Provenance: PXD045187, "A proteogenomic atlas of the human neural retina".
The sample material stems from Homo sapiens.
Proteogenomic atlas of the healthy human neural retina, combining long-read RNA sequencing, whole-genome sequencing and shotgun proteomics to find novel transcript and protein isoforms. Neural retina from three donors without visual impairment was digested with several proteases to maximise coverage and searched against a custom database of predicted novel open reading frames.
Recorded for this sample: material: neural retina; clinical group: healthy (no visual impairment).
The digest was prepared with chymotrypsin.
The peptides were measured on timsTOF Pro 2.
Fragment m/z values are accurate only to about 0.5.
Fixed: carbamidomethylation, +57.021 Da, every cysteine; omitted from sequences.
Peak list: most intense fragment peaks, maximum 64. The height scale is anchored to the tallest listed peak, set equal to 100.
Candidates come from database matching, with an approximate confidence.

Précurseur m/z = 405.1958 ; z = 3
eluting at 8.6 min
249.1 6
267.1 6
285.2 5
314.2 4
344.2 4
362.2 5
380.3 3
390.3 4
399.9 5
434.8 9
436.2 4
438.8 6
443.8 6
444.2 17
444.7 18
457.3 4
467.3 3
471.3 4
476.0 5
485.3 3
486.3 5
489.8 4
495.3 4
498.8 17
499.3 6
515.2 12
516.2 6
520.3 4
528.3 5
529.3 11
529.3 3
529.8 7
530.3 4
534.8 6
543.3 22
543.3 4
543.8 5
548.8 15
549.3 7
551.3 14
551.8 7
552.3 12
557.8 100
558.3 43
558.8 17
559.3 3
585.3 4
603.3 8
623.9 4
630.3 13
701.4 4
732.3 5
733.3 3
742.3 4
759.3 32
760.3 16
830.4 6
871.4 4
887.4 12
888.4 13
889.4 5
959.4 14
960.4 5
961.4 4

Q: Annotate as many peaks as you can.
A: 557.8 y10 2+; 759.3 y6; 444.2 y7 2+; 760.3 y6 isotope; 548.8 y10-H2O 2+; 630.3 y5; 887.4 y7; 515.2 y4; 529.3 y9 2+; 267.1 y2-H2O; 285.2 y2; 380.3 y6 2+

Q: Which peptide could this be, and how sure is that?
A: VGGIKEDTEEH
Match confidence: very high, 99%

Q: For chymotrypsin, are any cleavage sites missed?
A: Missed sites: 0.

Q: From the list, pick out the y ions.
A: y2, y4, y5, y6, y7, y9 and y10.

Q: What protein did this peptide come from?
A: Heterogeneous nuclear ribonucleoprotein A1 (HNRNPA1, P09651), residues 109 to 119; it is shared, with other genes numbering 3.